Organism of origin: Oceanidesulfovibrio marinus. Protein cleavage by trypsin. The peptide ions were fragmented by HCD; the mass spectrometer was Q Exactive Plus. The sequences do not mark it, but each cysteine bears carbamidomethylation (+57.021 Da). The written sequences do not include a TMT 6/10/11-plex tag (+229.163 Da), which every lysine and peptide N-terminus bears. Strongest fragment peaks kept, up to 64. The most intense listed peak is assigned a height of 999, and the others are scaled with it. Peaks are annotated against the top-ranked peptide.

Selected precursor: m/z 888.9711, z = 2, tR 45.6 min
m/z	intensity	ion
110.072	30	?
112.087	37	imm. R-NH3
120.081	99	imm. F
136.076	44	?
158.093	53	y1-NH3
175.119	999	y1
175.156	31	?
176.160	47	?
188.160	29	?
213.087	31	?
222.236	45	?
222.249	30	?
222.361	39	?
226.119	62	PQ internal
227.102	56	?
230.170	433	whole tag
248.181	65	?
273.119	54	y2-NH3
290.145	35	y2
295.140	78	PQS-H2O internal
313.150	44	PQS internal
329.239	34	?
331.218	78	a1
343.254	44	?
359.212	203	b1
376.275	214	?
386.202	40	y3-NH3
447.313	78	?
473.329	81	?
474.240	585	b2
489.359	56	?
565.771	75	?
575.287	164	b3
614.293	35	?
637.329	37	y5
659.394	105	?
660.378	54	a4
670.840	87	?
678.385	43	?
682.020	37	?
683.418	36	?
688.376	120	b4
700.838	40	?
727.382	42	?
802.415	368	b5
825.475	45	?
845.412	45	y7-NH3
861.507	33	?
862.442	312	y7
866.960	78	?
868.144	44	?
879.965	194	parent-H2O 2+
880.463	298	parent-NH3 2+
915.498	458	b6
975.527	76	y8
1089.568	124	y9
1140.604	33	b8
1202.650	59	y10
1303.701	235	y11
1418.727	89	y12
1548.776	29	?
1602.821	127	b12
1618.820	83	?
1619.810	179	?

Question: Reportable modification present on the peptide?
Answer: No modifications to list.

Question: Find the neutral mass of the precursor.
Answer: Using (m/z − 1.00728) × 2, the mass is 1775.928 Da.

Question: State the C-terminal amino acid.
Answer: Arginine (R)

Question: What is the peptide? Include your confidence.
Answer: EDTINLPQSFLDR
Estimated confidence: 0.99
Lower-ranked matches: -

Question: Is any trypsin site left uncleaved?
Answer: Missed sites: 0.

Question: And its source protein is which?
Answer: M23 family metallopeptidase (E8L03_04505, A0ABX6NDC0), residues 250 to 262.

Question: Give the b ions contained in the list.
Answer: b1, b2, b3, b4, b5, b6, b8 and b12.